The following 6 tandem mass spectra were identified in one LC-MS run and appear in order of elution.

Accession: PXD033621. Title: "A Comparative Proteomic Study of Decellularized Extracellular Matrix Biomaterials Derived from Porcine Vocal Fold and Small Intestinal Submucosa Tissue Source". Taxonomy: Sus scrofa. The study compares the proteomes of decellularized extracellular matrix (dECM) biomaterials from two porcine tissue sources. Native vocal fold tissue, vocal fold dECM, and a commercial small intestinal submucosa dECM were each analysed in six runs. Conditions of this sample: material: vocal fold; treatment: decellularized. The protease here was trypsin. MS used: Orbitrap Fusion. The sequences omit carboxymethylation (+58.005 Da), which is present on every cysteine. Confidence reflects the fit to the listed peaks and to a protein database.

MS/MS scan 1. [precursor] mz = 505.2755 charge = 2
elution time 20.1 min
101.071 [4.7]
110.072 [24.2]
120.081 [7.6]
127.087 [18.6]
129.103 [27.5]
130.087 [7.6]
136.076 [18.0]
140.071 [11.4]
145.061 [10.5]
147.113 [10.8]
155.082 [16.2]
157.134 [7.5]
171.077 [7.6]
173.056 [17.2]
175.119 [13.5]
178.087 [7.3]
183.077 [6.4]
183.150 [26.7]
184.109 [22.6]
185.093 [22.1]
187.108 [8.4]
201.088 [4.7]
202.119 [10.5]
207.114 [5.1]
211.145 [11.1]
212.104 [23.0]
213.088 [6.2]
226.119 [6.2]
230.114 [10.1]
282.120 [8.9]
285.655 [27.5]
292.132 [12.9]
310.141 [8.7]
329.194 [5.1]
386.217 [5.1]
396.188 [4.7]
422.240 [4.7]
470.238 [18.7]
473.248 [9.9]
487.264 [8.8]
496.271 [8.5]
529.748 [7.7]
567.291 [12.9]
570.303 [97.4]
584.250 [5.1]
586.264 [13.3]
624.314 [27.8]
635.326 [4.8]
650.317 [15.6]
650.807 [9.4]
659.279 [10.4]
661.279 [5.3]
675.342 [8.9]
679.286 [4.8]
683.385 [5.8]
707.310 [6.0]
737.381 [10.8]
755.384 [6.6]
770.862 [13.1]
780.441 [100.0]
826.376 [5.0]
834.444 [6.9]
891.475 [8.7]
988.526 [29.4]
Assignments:
- 780.441: y(8)
- 570.303: y(6)
- 285.655: y(6) 2+
- 212.104: b(2)-H2O
- 175.119: y(1)
- 202.119: a(2)
- 230.114: b(2)
- 473.248: y(5)
- 310.141: b(3)-NH3
- 496.271: prec-H2O 2+
- 213.088: b(2)-NH3
- 683.385: y(7)
- 386.217: y(4)
- 329.194: y(3)
- 422.240: b(4)-H2O
- 101.071: a(1)
- 396.188: internal PSGPG
First choice: QTPLPSGPGR - 99%
Precursor error: +1.2 ppm
Observed mass: 1008.536 Da
Order taken from the database: Q1-T2, P8-G9

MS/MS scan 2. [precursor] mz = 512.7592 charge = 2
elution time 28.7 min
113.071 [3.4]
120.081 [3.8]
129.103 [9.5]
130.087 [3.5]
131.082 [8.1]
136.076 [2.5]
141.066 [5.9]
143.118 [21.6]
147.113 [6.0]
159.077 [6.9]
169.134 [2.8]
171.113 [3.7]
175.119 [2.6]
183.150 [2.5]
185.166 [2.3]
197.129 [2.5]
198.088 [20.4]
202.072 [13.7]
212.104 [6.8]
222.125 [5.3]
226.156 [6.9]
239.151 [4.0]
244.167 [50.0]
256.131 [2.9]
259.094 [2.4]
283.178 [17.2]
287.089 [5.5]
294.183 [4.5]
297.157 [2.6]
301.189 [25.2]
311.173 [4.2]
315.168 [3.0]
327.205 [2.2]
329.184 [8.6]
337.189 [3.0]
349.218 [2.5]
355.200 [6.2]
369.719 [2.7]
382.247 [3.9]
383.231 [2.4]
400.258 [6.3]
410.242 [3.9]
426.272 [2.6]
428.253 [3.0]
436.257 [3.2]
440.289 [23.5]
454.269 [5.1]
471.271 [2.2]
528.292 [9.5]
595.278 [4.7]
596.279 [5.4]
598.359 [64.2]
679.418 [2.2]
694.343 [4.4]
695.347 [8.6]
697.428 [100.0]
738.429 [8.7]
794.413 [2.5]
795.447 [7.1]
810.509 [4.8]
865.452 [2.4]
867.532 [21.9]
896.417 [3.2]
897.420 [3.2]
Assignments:
- 129.103: y(1)-H2O
- 147.113: y(1)
- 294.183: y(2)
- 120.081: immonium F
- 130.087: y(1)-NH3
- 897.420: y(7) isotope
- 896.417: y(7)
- 315.168: b(3)
- 297.157: b(3)-H2O
First choice: KDAETWFK - 90%
Precursor error: +1.3 ppm
Source protein: Protein S100 (S100A8, C3S7K5)
Residues: 49-56
Observed mass: 1023.504 Da
Order taken from the database: D2-A3, E4-W6
Apparently also in the isolation window: GTGIVSAPVPK, charge 2, m/z 513.30; its peaks: b(2) 159.077, y(2) 244.167, b(4) 329.184, b(5) 428.253, y(4) 440.289, y(6) 598.359, y(7) 697.428, y(8) 810.509, y(9) 867.532

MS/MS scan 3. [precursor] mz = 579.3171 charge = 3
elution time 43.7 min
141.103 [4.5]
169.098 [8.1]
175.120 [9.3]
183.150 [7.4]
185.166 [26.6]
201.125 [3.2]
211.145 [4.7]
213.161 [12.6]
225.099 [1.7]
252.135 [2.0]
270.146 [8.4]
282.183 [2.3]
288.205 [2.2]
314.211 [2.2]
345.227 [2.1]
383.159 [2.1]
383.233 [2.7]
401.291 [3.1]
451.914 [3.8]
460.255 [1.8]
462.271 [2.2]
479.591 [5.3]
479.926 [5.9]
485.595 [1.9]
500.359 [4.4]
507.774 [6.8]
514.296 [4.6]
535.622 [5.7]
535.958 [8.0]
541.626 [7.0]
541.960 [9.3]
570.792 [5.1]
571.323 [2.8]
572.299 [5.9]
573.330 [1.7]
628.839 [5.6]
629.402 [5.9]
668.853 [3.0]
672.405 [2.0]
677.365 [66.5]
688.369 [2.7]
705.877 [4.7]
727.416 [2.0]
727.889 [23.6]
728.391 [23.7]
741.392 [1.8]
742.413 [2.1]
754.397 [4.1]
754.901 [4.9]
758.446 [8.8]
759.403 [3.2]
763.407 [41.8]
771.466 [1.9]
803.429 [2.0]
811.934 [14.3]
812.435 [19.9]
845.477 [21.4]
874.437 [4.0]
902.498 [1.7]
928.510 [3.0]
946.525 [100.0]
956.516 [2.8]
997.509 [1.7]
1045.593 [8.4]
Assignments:
- 677.365: y(12) 2+
- 763.407: y(14) 2+
- 728.391: y(13) 2+ isotope
- 727.889: y(13) 2+
- 812.435: y(15) 2+ isotope
- 811.934: y(15) 2+
- 541.960: y(15) 3+ isotope
- 175.120: y(1)
- 270.146: internal PAT
- 183.150: a(2)
- 541.626: y(15) 3+
- 507.774: y(9) 2+
- 572.299: y(10) 2+
- 628.839: y(11) 2+
- 754.901: y(14)-NH3 2+
- 211.145: b(2)
- 754.397: y(14)-H2O 2+
- 668.853: y(12)-NH3 2+
- 571.323: y(5)
- 383.233: b(4)
- 282.183: b(3)
- 462.271: b(5)-H2O
- 252.135: internal PAT-H2O
- 803.429: y(15)-NH3 2+
- 485.595: y(13) 3+
- 997.509: y(9)-NH3
First choice: LPATPLETGERPLGER - 99%
Precursor error: +1.7 ppm
Observed mass: 1734.929 Da
Order taken from the database: T8-R11, P12-E15

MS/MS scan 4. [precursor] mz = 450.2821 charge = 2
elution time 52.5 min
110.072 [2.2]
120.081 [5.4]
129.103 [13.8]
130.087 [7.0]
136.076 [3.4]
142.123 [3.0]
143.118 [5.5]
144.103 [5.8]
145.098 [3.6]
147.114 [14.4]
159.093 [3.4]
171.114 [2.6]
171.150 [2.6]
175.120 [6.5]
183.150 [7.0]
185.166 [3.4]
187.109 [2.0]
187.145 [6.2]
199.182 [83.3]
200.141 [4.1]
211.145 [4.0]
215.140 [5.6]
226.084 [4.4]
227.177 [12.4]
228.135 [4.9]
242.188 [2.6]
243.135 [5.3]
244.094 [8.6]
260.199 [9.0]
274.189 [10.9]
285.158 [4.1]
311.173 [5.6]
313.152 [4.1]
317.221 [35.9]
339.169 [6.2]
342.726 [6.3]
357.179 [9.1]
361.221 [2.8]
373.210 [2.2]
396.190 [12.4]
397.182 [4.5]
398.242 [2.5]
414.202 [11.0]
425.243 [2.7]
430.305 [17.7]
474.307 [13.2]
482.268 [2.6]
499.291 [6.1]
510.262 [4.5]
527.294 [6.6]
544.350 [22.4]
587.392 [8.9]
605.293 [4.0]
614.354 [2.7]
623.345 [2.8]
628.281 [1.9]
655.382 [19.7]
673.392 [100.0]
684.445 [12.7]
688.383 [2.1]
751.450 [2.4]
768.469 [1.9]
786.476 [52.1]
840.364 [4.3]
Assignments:
- 673.392: y(6)
- 199.182: a(2)
- 786.476: y(7)
- 317.221: y(3)
- 544.350: y(5)
- 655.382: y(6)-H2O
- 430.305: y(4)
- 147.114: y(1)
- 129.103: y(1)-H2O
- 227.177: b(2)
- 414.202: internal ENIG
- 357.179: internal LEN
- 260.199: y(2)
- 244.094: internal EN
- 130.087: y(1)-NH3
- 339.169: internal LEN-H2O
- 215.140: internal LE-CO
- 143.118: internal IG-CO
- 243.135: internal LE
- 228.135: internal NI
- 226.084: internal EN-H2O
- 285.158: internal NIG
- 200.141: internal NI-CO
- 623.345: b(6)-NH3
- 171.114: internal IG
- 242.188: y(2)-H2O
- 398.242: internal NIGL
- 768.469: y(7)-H2O
First choice: LLENIGLK - 99%
Precursor error: +1.0 ppm
Source protein: Collagen alpha-1(VII) chain (COL7A1, A0A8D1EJ20)
Residues: 1941-1948
Observed mass: 898.550 Da
Order taken from the database: none

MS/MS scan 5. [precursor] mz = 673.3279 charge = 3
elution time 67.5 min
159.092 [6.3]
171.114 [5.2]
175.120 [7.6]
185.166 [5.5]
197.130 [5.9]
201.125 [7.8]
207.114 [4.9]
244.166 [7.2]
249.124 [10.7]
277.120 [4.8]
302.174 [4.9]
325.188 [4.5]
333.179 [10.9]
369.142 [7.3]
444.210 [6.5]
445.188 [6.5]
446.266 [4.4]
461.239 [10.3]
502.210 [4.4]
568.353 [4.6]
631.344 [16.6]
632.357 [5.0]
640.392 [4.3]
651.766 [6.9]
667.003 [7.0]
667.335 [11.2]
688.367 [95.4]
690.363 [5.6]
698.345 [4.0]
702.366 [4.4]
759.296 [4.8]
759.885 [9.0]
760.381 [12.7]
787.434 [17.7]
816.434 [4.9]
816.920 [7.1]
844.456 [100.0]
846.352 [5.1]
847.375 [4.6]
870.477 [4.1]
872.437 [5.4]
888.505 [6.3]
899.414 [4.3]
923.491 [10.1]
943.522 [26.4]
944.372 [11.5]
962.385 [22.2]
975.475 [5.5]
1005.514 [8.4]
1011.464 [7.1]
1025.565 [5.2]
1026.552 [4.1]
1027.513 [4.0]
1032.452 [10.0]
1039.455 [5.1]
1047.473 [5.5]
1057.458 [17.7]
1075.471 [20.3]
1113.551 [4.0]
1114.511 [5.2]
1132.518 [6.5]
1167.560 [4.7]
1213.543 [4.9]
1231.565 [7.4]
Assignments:
- 844.456: y(9)
- 688.367: y(7)
- 943.522: y(10)
- 962.385: b(12)
- 1075.471: b(13)
- 1057.458: b(13)-H2O
- 787.434: y(8)
- 631.344: y(6)
- 944.372: b(12)-H2O
- 667.335: prec-H2O 3+
- 333.179: y(3)
- 461.239: y(4)
- 1231.565: b(15)
- 445.188: b(5)
- 444.210: y(4)-NH3
- 159.092: immonium W
- 1047.473: a(13)
- 171.114: internal GL
- 1213.543: b(15)-H2O
- 759.296: b(9)-H2O
- 1167.560: b(15)-CH4SO
- 502.210: b(6)
First choice: GGSGWGAGM[Oxidation]AGGLVGVGGIQGEK - 90%
Precursor error: -3.4 ppm
Source protein: Keratin 18 (KRT18, A0A5G2RBD3)
Residues: 52-74
Observed mass: 2016.962 Da
Order taken from the database: G1-W5, A7-G12, G18-I19, G21-K23

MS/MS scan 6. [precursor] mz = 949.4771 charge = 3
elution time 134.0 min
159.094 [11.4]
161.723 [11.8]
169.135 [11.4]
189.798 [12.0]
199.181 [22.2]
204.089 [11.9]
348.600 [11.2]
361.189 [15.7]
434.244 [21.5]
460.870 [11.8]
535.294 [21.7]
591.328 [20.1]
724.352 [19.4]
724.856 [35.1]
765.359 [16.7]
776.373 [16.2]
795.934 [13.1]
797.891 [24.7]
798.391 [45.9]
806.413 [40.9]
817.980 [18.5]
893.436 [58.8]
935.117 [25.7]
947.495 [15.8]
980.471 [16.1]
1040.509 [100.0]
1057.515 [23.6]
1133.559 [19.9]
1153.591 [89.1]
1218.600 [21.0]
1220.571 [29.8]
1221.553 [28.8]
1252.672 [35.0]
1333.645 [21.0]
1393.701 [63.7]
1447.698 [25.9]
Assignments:
- 1040.509: y(9)
- 1153.591: y(10)
- 893.436: y(8)
- 798.391: b(13) 2+ isotope
- 806.413: y(7)
- 1252.672: y(11)
- 1220.571: b(10)
- 1447.698: b(12)
- 797.891: b(13) 2+
- 1057.515: b(9)
- 199.181: a(2)
- 535.294: y(4)
- 434.244: y(3)
- 1333.645: b(11)
- 724.352: b(12) 2+
- 361.189: internal NFV
- 159.094: immonium W
First choice: ILDDIKEDDYLNFVLFSGDVTTWK - 90%
Precursor error: +1.2 ppm
Observed mass: 2845.409 Da
Order taken from the database: I1-D9, G18-V20, T22-K24